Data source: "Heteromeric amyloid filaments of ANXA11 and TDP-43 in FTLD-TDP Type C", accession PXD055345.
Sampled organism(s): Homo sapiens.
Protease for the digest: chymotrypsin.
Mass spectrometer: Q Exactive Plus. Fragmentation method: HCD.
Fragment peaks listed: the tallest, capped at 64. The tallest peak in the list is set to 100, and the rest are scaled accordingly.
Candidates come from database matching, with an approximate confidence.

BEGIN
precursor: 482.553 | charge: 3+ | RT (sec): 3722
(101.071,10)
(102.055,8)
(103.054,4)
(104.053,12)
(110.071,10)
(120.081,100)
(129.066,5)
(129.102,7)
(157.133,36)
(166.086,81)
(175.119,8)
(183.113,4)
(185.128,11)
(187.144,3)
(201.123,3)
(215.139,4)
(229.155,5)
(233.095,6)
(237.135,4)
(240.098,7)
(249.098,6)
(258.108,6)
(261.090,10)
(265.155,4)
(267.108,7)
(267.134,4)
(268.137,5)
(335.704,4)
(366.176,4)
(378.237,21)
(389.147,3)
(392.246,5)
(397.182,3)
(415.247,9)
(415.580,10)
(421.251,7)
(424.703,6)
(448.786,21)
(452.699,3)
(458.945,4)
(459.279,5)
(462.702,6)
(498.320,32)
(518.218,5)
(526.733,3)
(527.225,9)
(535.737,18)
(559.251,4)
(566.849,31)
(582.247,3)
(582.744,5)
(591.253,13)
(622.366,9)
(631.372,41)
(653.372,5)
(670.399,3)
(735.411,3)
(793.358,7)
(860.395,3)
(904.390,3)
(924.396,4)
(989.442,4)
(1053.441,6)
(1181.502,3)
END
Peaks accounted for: {"y1": 166.086, "y2": 265.155, "b2^2": 129.102, "b6": 793.358, "b6^2": 397.182, "b7": 924.396, "b7^2": 462.702, "b8": 1053.441, "b8^2": 527.225, "b9": 1181.502, "b9^2": 591.253, "b7-CH4SO": 860.395, "b8-CH4SO": 989.442, "b8-H2O^2": 518.218, "b9-H2O^2": 582.247, "b9-NH3^2": 582.744, "internal MEQ": 389.147, "immonium Q": 101.071, "immonium E": 102.055, "immonium M": 104.053, "immonium F": 120.081}
Peptide call: KKM[Oxidation]EMEMEQVF (50%); alternatively KKMEM[Oxidation]EMEQVF (45%)
The fragments leave the site open.
Protein: Septin-7 (SEPTIN7, Q16181)
Species: Homo sapiens
Neutral mass: 1444.637 Da